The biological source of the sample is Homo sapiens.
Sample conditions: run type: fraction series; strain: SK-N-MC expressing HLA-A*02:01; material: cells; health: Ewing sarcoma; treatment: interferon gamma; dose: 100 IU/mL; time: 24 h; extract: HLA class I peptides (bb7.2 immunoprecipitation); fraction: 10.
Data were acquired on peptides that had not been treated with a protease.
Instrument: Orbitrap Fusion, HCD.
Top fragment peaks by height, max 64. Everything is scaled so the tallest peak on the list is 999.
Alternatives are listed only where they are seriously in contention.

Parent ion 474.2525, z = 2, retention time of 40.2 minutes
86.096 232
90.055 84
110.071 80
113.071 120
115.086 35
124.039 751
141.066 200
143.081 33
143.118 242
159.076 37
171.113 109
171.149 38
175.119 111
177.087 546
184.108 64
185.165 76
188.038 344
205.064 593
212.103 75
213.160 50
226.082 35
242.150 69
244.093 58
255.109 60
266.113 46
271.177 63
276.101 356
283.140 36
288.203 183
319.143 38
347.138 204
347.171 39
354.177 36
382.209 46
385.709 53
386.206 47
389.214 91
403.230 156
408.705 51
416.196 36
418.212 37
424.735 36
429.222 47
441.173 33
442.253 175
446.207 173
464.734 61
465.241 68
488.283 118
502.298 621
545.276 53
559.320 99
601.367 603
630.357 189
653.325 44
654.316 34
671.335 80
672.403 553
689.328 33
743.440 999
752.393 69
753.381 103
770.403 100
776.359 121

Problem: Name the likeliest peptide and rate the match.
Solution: GM[Oxidation]AAVVDRI
Reliability: 0.99

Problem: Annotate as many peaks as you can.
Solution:
743.44	y7
502.30	y4
601.37	y5
205.06	b2
672.40	y6
276.10	b3
143.12	internal AV-CO
86.10	imm L/I
347.14	b4
141.07	b2-CH4SO
288.20	y2
442.25	prec-CH4SO²⁺
446.21	b5
403.23	y3
171.11	internal AV
212.10	b3-CH4SO
242.15	internal AAV
271.18	y2-NH3
545.28	b6
408.71	b8²⁺
386.21	y3-NH3
382.21	b5-CH4SO
319.14	a4
418.21	a5
283.14	b4-CH4SO
115.09	internal AA-CO
143.08	internal AA

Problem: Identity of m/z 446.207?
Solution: m/z 446.207: b5, the first 5 residues (GMAAV), charge 1+.

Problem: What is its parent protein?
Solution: Hexokinase-2 (HK2, P52789), residues 837 to 845.